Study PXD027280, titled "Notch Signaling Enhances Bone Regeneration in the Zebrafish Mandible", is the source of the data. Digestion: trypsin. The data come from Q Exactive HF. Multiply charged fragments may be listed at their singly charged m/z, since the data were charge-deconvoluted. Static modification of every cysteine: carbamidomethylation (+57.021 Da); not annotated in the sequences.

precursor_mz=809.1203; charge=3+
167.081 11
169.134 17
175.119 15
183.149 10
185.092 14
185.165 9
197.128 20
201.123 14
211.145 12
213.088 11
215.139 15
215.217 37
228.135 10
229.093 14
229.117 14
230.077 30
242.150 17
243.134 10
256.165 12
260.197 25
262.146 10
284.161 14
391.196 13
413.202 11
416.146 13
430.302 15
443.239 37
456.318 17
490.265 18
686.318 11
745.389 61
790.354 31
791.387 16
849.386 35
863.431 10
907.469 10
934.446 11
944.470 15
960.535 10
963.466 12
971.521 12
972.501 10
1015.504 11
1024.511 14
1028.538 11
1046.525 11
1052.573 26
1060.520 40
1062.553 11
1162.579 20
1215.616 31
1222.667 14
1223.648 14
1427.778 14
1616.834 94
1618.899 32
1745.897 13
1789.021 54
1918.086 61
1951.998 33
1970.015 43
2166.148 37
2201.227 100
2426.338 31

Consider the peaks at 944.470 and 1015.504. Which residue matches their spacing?
The two peaks differ by 71.034; this matches alanine (A), residue mass 71.037.

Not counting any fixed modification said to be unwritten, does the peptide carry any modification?
Yes, the peptide is modified: cyclisation to pyroglutamate on the N-terminus.

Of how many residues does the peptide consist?
The peptide has 23 residues.

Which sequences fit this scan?
1. [Gln->pyro-Glu]-QLPSVEGLHAIVVTDRDGVPVIK: 0.99

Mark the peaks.
197.128 (a2), 260.197 (y2), 284.161 (int(PSV)), 391.196 (b4-H2O), 413.202 (int(PSVE)), 456.318 (y4), 490.265 (b5-H2O), 907.469 (b17^2+), 944.470 (b9), 1015.504 (b10), 1052.573 (y20^2+), 1427.778 (b14), 1618.899 (y15), 1789.021 (y17), 1918.086 (y18), 1951.998 (b19-H2O), 1970.015 (b19), 2166.148 (b21), 2201.227 (y21)

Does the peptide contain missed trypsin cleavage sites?
n = 1; after R16.

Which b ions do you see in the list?
b9, b10, b14, b17, b19 and b21.

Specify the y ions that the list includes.
y2, y4, y15, y17, y18, y20 and y21.